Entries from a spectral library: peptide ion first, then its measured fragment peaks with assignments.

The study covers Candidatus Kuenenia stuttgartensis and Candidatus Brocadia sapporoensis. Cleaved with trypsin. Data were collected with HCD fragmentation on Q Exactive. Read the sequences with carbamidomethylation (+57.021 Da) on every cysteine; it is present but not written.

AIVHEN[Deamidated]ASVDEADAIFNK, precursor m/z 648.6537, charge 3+
<peaks>
	134.99: 10
	136.08: 100
	141.07: 9
	141.10: 19
	143.12: 14
	147.11: 53 (y1)
	157.13: 47 (a2)
	159.08: 9
	159.09: 16
	159.11: 17
	161.13: 10
	169.10: 16
	171.11: 11
	173.09: 10
	173.13: 22
	175.09: 13
	175.12: 49
	183.11: 17
	185.09: 11
	185.13: 23 (b2)
	185.17: 11
	187.07: 15
	187.11: 13
	187.15: 23
	197.13: 16
	199.07: 12
	199.18: 23
	200.14: 12
	201.12: 42
	215.14: 25
	217.08: 25
	219.18: 24
	226.12: 18
	229.12: 13
	233.17: 12
	242.15: 14
	244.13: 12 (y2-NH3)
	244.17: 13
	245.08: 31
	258.18: 10
	261.16: 38 (y2)
	267.11: 10
	272.17: 28
	283.14: 27
	286.19: 9
	319.17: 9
	366.18: 9 (int(VHE))
	391.20: 10 (y3-NH3)
	408.23: 33 (y3)
	421.26: 12 (b4)
	428.29: 12
	545.27: 23
	550.30: 18 (b5)
	592.35: 12 (y5)
	707.37: 20 (y6)
	736.37: 10 (b7)
	778.42: 16 (y7)
	805.39: 32 (b8-H2O)
	821.41: 10
	823.40: 24 (b8)
	852.46: 9
	988.52: 12
	1037.50: 10 (b10)
	1038.49: 11
</peaks>
Match confidence: 95%

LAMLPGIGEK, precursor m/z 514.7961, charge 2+
<peaks>
	72.08: 18
	84.05: 1 (E-H2O immonium)
	84.08: 3 (K-NH3 immonium)
	86.10: 100 (L/I immonium)
	88.04: 1
	101.07: 2
	102.06: 2 (E immonium)
	104.05: 36 (M immonium)
	110.07: 2
	120.08: 6
	127.09: 1 (int(PG-CO))
	129.10: 6 (y1-H2O)
	130.09: 2 (y1-NH3)
	136.08: 13
	147.08: 2
	147.11: 5 (y1)
	155.08: 8 (int(PG))
	157.10: 2
	157.13: 38 (a2)
	171.11: 2 (int(GI))
	172.11: 2
	172.12: 2
	173.13: 2
	175.07: 2
	175.09: 2 (int(AM-CO))
	185.13: 43 (b2)
	187.07: 1 (int(GE))
	201.12: 2
	203.09: 4 (int(AM))
	217.14: 14 (int(ML-CO))
	228.14: 1 (int(GIG))
	231.06: 1
	240.17: 5
	245.13: 4 (int(ML))
	258.15: 1 (y2-H2O)
	268.17: 8 (int(LPG))
	270.15: 2
	271.15: 14
	290.18: 2
	297.19: 2
	300.67: 7 (y6 2+)
	316.17: 11 (b3)
	325.19: 4 (int(PGIG))
	333.18: 15 (y3)
	346.09: 3
	353.25: 1
	399.21: 1 (int(MLPG))
	408.23: 1
	418.24: 2
	426.24: 2
	446.26: 4 (y4)
	454.23: 10 (int(PGIGE))
	472.24: 6
	503.28: 7 (y5)
	532.29: 8
	582.33: 6 (y6-H2O)
	600.34: 63 (y6)
	610.34: 1
	645.37: 9
	695.41: 1 (y7-H2O)
	713.42: 8 (y7)
	744.44: 1
	844.46: 7 (y8)
	915.50: 4 (y9)
</peaks>
Match confidence: 99%